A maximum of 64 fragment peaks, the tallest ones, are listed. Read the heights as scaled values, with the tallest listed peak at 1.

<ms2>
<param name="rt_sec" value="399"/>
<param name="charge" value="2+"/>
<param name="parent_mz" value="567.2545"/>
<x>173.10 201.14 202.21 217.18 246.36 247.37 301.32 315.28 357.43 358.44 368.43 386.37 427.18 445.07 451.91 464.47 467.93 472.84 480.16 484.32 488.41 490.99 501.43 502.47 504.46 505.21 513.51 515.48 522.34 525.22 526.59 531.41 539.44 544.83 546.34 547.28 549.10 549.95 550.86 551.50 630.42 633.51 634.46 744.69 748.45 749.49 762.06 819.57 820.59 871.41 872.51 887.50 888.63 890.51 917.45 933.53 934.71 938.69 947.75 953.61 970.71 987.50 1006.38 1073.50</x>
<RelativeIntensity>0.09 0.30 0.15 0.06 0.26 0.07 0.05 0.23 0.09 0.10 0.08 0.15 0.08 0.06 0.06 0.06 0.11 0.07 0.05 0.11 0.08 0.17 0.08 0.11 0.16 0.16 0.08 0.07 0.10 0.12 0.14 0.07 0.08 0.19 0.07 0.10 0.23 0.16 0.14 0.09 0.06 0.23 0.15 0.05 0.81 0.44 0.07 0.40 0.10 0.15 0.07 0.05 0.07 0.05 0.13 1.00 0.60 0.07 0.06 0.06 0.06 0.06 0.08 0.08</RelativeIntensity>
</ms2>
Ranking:
1. AENADEEEVK [0.99]
Modifications: none
Mass error: +5.3 ppm
Intensity explained: 57%
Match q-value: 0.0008
Neutral mass: 1132.494 Da
Order not fixed by the main ion series: A1-E2
Peak identities: {"y2": 246.36, "y4": 504.46, "y5": 633.51, "y6": 748.45, "y7": 819.57, "y8": 933.53, "b2": 201.14, "b3": 315.28, "b4": 386.37, "b5": 501.43, "b6": 630.42, "b9": 987.50, "y3-18": 357.43, "b4-18": 368.43, "b5-17": 484.32, "b8-17": 871.41, "y3-17 or a4": 358.44, "y6 13C": 749.49, "y7 13C": 820.59, "b8-17 13C": 872.51, "y8 13C": 934.71}

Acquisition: Species: Bombyx mori. The sample: strain: BmN4; material: cell lysate; extract: anti-Ago3 immunoprecipitate. Peptides were produced with trypsin as the protease. Recorded with CID fragmentation (instrument: LTQ Orbitrap Velos). Fragment masses are of low resolution, good to about 0.5 m/z.